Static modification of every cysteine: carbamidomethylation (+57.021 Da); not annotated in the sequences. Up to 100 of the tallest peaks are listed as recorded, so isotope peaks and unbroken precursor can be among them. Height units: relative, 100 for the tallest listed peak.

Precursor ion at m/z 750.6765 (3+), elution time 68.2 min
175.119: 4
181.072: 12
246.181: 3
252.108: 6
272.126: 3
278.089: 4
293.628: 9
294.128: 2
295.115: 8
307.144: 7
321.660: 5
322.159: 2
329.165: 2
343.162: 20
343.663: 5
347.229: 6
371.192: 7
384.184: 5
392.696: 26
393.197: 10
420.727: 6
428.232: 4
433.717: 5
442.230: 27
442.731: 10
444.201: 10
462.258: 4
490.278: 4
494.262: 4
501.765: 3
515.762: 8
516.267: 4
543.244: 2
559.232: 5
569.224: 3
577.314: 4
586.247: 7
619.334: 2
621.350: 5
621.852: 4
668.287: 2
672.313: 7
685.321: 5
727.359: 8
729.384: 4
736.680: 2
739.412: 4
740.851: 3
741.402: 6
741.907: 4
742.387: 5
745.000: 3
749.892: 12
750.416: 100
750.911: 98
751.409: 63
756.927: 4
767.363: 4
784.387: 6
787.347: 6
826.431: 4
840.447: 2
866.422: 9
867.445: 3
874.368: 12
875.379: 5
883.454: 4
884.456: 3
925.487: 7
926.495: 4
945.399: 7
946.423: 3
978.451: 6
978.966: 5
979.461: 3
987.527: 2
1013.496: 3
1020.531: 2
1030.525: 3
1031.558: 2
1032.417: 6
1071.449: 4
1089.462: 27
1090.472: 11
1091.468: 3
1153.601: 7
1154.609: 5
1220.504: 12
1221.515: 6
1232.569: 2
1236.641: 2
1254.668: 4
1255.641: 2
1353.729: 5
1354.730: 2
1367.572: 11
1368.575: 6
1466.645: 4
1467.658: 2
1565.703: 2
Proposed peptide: [Carbamyl]-HNPGHVVVFMGSASDIDHCK 80%; something else 20%
Observed mass: 2249.008 Da
Fragment assignments: 307.14 y2 | 444.20 y3 | 559.23 y4 | 672.31 y5 | 787.35 y6 | 874.37 y7 | 945.40 y8 | 1089.46 y10 | 1220.50 y11 | 1367.57 y12 | 1466.65 y13 | 1565.70 y14 | 978.45 y18++ | 181.07 b1 | 295.12 b2 | 586.25 b5 | 293.63 b5++ | 685.32 b6 | 343.16 b6++ | 784.39 b7 | 392.70 b7++ | 883.45 b8 | 442.23 b8++ | 1030.53 b9 | 515.76 b9++ | 1071.45 y10-H2O | 278.09 b2-NH3 | 569.22 b5-NH3 | 668.29 b6-NH3 | 767.36 b7-NH3 | 384.18 b7-NH3++ | 866.42 b8-NH3 | 433.72 b8-NH3++ | 1013.50 b9-NH3 | 745.00 parent-NH3+++ | 490.28 PGHVV internal | 294.13 b5++ isotope | 343.66 b6++ isotope | 393.20 b7++ isotope | 442.73 b8++ isotope | 516.27 b9++ isotope | 875.38 y7 isotope | 884.46 b8 isotope | 1090.47 y10 isotope | 1091.47 y10 2nd isotope | 1221.52 y11 isotope | 1368.58 y12 isotope | 1467.66 y13 isotope

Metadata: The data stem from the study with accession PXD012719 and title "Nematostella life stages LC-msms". Organism(s): Nematostella vectensis. Proteolytic enzyme: trypsin. MS instrument: Q Exactive | fragmentation: HCD.